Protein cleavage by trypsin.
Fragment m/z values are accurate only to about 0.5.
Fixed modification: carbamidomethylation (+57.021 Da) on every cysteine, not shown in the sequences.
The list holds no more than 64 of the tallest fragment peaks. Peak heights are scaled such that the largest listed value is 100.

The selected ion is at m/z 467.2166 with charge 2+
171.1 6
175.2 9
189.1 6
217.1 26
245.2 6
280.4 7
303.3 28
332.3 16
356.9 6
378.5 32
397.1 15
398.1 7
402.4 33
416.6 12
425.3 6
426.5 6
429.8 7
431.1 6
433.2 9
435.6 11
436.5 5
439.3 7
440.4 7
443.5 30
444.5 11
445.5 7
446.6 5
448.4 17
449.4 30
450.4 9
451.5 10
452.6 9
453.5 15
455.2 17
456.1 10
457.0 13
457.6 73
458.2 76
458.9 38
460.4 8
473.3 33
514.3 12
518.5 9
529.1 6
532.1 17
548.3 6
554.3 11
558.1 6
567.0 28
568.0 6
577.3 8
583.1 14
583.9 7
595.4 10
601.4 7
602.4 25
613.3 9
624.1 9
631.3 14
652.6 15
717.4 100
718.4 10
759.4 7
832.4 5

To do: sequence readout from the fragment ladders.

For the precursor at m/z 467.2166 in charge state 2+, the neutral mass is 932.419 Da.

y ladder, starting at 19.018 for water plus a proton, read from the C-terminus:
y1 175.2: +156.2 = R
y2 303.3: +128.1 = K/Q
y3 402.4: +99.1 = V
y4 473.3: +70.9 = A
y5 602.4: +129.1 = E
y6 717.4: +115.0 = D
y7 832.4: +115.0 = D
End of the y ladder to MH+: 101.0 = T

Take a proton (1.007) as the start and read the b series from the N-terminus:
b2 217.1: +216.1 = a gap (could be D + T, or E + S, in either order)
b3 332.3: +115.2 = D
b? 631.3: +299.0 = a gap (could be L/I + W, in either order)
b? 759.4: +128.1 = K/Q
The gap from the last b ion to the whole peptide (MH+, less water) is 156.0, which corresponds to R

Assigned peptide TDDEAVQR, theoretical mass 932.420 Da. These steps cannot tell K from Q.

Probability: 0.99
Peak annotations: y1 +R at 175.2, y2 +Q at 303.3, y3 +V at 402.4, y4 +A at 473.3, y5 +E at 602.4, y6 +D at 717.4, y7 +D at 832.4, b2 +TD at 217.1, b3 +D at 332.3, b6 +EAV at 631.3, b7 +Q at 759.4, b5-H2O at 514.3, b6-H2O at 613.3, a2 at 189.1, a4 at 433.2, precursor-H2O^2 at 458.2, y6 M+1 at 718.4